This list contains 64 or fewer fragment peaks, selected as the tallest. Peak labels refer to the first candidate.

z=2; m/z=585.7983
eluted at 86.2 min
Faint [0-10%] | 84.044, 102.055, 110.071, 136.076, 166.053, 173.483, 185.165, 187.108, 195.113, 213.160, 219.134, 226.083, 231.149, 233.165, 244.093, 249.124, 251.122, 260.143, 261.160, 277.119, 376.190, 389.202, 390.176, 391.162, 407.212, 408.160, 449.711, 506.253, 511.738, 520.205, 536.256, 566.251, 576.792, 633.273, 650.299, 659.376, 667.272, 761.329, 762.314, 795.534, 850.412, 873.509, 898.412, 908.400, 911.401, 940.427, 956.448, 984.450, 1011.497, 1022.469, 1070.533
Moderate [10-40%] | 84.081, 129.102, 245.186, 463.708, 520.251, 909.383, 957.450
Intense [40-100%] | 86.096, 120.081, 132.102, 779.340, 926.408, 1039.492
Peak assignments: {"132.10": "y1+", "245.19": "y2+", "260.14": "b2+", "407.21": "b3+", "536.26": "b4+", "650.30": "b5+", "779.34": "b6+", "390.18": "b6++", "926.41": "b7+", "463.71": "b7++", "1039.49": "b8+", "520.25": "b8++", "389.20": "b3-H2O+", "633.27": "b5-NH3+", "761.33": "b6-H2O+", "762.31": "b6-NH3+", "908.40": "b7-H2O+", "909.38": "b7-NH3+", "1022.47": "b8-NH3+", "511.74": "b8-NH3++", "898.41": "a7+", "1011.50": "a8+", "576.79": "precursor-H2O++", "226.08": "internal-EN-H2O", "233.17": "internal-FL-CO", "244.09": "internal-EN", "249.12": "internal-FE-CO", "261.16": "internal-FL", "277.12": "internal-FE", "391.16": "internal-FEN", "408.16": "internal-MFE", "520.21": "internal-FENE", "84.04": "imm. E-H2O", "84.08": "imm. K-NH3", "86.10": "imm. L/I", "102.06": "imm. E", "120.08": "imm. F"}
Candidate: KMFENEFLL
Assignment confidence: 0.99
Modified residues: none; Chemical formula: C55H83N11O15S; Theoretical neutral mass: 1169.5791 Da; Precursor error: +2.5 ppm; Matched intensity: 81%; Backbone bonds with an ion: 7 of 8; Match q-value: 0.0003; Organism: Homo sapiens; Stretches of unproven order: K1-M2

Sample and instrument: The biological source of the sample is Homo sapiens. Experimental condition: run type: fraction series; strain: SK-N-MC expressing HLA-A*02:01; material: cells; health: Ewing sarcoma; treatment: interferon gamma; dose: 100 IU/mL; time: 24 h; extract: HLA class I peptides (bb7.2 immunoprecipitation); fraction: 4. The peptides went into the measurement without being digested by a protease. The spectra come from Orbitrap Fusion, and fragmentation was by HCD.